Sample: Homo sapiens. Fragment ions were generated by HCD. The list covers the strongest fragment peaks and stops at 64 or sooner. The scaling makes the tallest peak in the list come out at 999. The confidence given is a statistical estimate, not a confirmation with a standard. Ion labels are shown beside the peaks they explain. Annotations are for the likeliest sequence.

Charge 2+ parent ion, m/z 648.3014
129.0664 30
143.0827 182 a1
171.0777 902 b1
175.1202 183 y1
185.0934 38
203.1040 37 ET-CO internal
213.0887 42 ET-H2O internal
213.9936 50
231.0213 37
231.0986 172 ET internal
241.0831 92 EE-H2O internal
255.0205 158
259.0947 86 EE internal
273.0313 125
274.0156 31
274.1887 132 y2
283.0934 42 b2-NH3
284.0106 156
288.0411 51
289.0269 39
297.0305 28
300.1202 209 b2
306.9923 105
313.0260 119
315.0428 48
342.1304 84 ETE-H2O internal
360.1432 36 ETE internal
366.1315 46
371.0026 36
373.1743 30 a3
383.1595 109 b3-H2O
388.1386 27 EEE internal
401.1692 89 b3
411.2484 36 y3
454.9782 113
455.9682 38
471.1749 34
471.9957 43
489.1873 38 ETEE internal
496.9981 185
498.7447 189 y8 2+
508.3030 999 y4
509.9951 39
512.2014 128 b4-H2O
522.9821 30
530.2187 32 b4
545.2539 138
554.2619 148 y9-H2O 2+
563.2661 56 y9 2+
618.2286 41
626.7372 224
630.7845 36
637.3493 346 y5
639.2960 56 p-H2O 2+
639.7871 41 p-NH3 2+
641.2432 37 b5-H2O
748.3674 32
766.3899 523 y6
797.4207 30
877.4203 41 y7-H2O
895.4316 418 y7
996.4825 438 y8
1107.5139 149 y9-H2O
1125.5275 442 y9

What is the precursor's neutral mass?
1294.588 Da, found by subtracting 1.00728 from the m/z and multiplying the difference by 2.

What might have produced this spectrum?
1. (ac)-QETEEEPHVR (0.99)

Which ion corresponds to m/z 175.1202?
mz=175.1202; ion=y1; description=the last residue (R), charge 1+

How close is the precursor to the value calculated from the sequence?
The error is +7.2 ppm, given a calculated m/z of 648.2968.

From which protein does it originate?
Solute carrier family 35 member F1 (SLC35F1, Q5T1Q4), residues 397 to 406.

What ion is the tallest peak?
m/z 508.3030 is due to y4, that is, the last 4 residues (PHVR), charge 1+.